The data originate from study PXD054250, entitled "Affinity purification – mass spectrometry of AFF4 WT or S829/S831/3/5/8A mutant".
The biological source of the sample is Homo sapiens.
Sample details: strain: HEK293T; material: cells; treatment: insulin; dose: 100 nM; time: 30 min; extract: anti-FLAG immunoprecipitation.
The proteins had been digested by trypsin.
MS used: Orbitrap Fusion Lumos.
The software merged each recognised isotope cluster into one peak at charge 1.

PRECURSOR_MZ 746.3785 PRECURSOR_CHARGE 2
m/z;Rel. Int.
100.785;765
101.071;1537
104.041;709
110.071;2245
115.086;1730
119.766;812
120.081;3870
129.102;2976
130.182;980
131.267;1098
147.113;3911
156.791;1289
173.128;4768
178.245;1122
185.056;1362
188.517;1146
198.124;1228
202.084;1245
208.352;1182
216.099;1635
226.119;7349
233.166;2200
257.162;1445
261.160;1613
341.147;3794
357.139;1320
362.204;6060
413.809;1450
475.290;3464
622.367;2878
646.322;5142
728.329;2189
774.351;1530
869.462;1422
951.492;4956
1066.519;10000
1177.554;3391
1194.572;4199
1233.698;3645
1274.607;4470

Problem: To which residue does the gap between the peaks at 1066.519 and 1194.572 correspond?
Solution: The spacing of 128.053 matches glutamine (Q), whose residue mass is 128.059.

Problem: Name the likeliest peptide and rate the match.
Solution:
  SLPQDGSNAFISQK 0.99

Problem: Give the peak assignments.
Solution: 147.11 [y1], 362.20 [y3], 475.29 [y4], 622.37 [y5], 951.49 [y9], 1066.52 [y10], 1194.57 [y11], 646.32 [y12^2+], 129.10 [y1-H2O], 257.16 [y2-H2O], 1177.55 [y11-NH3], 1274.61 [y12-NH3], 173.13 [a2], 198.12 [int. PQ-CO], 202.08 [int. SN], 216.10 [int. SQ], 226.12 [int. PQ], 233.17 [int. FI-CO], 261.16 [int. FI], 341.15 [int. PQD], 101.07 [imm. Q], 120.08 [imm. F]

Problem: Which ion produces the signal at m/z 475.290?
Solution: Ion: y4. m/z: 475.290. Corresponds to the last 4 residues (ISQK), charge 1+.